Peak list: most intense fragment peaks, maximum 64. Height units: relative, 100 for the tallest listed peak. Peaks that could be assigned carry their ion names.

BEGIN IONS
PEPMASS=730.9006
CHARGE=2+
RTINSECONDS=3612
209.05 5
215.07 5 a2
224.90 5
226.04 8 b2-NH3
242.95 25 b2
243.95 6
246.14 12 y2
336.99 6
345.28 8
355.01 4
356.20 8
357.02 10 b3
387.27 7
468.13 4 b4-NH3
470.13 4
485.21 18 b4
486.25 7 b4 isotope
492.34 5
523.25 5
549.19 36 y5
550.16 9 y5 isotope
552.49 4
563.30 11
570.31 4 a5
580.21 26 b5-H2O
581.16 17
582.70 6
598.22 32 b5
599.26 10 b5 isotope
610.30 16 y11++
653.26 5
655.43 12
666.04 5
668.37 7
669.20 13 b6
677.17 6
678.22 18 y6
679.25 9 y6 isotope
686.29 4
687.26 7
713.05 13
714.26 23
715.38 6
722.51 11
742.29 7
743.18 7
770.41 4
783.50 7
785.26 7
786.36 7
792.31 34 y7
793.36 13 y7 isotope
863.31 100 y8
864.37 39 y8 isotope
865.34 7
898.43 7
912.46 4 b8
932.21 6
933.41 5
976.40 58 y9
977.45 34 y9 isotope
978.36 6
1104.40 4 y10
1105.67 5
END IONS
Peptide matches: {"IENKLANEGFVAR": 0.99}
Matched intensity: 67%
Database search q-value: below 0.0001
Protein's organism: Escherichia coli
Observed mass: 1459.787 Da
Order not shown by the fragments: I1-E2, G9-V11, A12-R13

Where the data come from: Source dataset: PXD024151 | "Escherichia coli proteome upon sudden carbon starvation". Sample source (organism): Escherichia coli. Recorded for this sample: material: cells. The proteins underwent trypsin digestion. Fragmentation: CID; instrument: LTQ Orbitrap Elite. Low-resolution MS/MS; allow 0.5 m/z on fragment masses.